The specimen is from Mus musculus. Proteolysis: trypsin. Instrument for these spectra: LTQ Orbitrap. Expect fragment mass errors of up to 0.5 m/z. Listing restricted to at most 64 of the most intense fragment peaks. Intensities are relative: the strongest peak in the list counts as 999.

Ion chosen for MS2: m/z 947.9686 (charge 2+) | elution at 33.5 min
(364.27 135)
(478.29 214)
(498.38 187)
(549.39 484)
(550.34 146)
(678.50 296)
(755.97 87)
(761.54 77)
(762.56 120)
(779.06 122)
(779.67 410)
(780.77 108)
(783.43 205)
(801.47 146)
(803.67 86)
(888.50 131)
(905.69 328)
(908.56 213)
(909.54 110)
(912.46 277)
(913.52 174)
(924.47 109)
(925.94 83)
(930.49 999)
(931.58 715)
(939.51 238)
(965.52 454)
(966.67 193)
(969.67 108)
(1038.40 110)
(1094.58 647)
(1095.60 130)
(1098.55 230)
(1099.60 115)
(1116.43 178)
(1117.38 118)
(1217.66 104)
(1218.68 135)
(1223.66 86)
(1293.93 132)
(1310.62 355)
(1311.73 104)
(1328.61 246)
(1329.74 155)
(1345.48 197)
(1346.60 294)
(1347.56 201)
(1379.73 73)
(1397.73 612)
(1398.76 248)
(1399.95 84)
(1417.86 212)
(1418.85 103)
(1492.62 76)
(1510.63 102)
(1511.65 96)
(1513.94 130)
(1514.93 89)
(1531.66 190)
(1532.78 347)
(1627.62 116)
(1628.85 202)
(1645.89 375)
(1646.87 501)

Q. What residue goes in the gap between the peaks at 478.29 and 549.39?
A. Difference 71.10, in line with alanine (A) (residue mass 71.04).

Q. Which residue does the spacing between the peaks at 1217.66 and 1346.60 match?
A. Gap of 128.94 observed, consistent with residue mass 129.04 for glutamate (E).

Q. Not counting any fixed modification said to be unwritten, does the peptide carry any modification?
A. Yes, it has a heavy SILAC label on K18.

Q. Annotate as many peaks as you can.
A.
y3: 364.27
y4: 478.29
y5: 549.39
y6: 678.50
y7: 779.67
y8: 908.56
y9: 965.52
y10: 1094.58
y11: 1223.66
y12: 1310.62
y13: 1397.73
y14: 1510.63
y14^2+: 755.97
b5: 498.38
b8: 801.47
b9: 930.49
b11: 1116.43
b12: 1217.66
b13: 1346.60
b14: 1417.86
b15: 1531.66
b16: 1645.89
y7-H2O: 761.54
y13-H2O: 1379.73
y14-H2O: 1492.62
b8-H2O: 783.43
b9-H2O: 912.46
b10-H2O: 969.67
b11-H2O: 1098.55
b13-H2O: 1328.61
b16-NH3: 1628.85
y5 M+1: 550.34
y7 M+1: 780.77
y8 M+1: 909.54
b9-H2O M+1: 913.52
b9 M+1: 931.58
y9 M+1: 966.67
y10 M+1: 1095.60
b11-H2O M+1: 1099.60
b11 M+1: 1117.38
y12 M+1: 1311.73
b13-H2O M+1: 1329.74
b13 M+1: 1347.56
y13 M+1: 1398.76
b14 M+1: 1418.85
y14 M+1: 1511.65

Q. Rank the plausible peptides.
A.
1. GTILISSEEGETEANNPK(+6) (prob. 0.99)

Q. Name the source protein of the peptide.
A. SUMO-activating enzyme subunit 2 (Uba2, Q9Z1F9), residues 485 to 502.